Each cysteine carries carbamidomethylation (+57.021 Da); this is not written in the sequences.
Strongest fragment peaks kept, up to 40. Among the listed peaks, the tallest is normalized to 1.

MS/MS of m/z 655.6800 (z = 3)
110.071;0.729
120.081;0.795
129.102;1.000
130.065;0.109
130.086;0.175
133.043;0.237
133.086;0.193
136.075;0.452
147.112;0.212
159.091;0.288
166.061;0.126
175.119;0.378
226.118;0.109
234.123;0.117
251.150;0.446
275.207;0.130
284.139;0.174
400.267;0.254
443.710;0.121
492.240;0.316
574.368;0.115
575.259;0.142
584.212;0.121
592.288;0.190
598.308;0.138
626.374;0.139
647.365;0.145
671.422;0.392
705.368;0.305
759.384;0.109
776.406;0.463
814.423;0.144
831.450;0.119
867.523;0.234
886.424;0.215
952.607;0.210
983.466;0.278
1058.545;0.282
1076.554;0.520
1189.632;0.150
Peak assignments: 147.112 (y1 +K) | 275.207 (y2 +K) | 574.368 (y4 +WL) | 671.422 (y5 +P) | 831.450 (y6 +C) | 1076.554 (y9 +GST) | 1189.632 (y10 +I) | 592.288 (b4) | 705.368 (b5 +L) | 776.406 (b6 +A) | 129.102 (y1-H2O) | 130.086 (y1-NH3) | 814.423 (y6-NH3) | 1058.545 (y9-H2O) | 575.259 (b4-NH3) | 759.384 (b6-NH3) | 133.043 (immonium C(cam)) | 136.075 (immonium Y) | 159.091 (immonium W)
Best hit: KWYNLAIGSTCPWLKK - probable, 90%
Elemental formula: C93H141N23O22S | Precursor error: -8.2 ppm | From protein: Protein AMBP (AMBP, P02760) | Protein positions: 43-58 | Species: Homo sapiens | Neutral mass: 1964.018 Da | Order not shown by the fragments: K1-N4, G8-T10, W13-L14

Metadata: Sample organism: Homo sapiens. Urine ultrafiltration separating proteins (retentate, digested) from endogenous peptides (filtrate); each fractionated into pooled fractions (3-5, 6, 7-9); LC-MS/MS on Q Exactive, duplicate injections. Fragmented using HCD.